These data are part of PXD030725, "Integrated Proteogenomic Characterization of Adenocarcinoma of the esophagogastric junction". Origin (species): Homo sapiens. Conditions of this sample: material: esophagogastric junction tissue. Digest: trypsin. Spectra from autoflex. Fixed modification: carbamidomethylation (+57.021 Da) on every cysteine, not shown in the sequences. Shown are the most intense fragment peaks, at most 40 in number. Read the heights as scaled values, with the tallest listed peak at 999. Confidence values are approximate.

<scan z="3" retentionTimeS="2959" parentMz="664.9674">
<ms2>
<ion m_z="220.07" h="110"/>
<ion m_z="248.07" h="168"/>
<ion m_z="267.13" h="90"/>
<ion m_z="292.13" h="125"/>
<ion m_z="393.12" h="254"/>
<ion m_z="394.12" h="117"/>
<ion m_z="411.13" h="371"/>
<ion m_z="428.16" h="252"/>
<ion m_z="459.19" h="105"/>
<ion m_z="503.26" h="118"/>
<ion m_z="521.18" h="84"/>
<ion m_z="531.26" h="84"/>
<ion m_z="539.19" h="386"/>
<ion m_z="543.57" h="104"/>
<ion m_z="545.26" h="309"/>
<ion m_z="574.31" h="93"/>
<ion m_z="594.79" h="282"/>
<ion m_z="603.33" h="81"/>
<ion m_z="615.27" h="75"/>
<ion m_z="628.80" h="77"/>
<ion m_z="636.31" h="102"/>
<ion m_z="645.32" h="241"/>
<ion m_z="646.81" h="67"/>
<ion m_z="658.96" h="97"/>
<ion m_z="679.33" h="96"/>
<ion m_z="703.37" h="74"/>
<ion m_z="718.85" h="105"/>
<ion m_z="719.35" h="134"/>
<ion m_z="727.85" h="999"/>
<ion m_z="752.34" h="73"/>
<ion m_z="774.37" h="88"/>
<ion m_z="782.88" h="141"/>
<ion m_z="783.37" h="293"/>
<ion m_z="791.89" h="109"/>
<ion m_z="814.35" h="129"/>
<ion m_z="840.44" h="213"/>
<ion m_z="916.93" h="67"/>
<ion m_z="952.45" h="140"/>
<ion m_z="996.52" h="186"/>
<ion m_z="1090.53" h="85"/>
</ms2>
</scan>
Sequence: CSYQPTMEGVHTVHVTF
Confidence: 99%
Alternatives: none
Modified residues: only the fixed ones
Molecular formula: C87H129N23O27S2
Precursor error: -3.3 ppm
Intensity explained: 68%
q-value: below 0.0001
Source protein: Filamin-A (FLNA, P21333)
Taxon: Homo sapiens
Peak annotations:
ion	m/z
a2	220.07
b2	248.07
y2	267.13
internal YQ	292.13
b3-H2O	393.12
b3	411.13
internal PTME	459.19
y4	503.26
b4-H2O	521.18
b4	539.19
internal PTMEGV	615.27
y11^2+	628.80
parent-H2O^3+	658.96
y12^2+	679.33
y6	703.37
y13-H2O^2+	718.85
y13-H2O^2+ M+1	719.35
y13^2+	727.85
y14-H2O^2+	782.88
y14-NH3^2+	783.37
y14^2+	791.89
b14^2+	814.35
y7	840.44
y16^2+	916.93
y9	996.52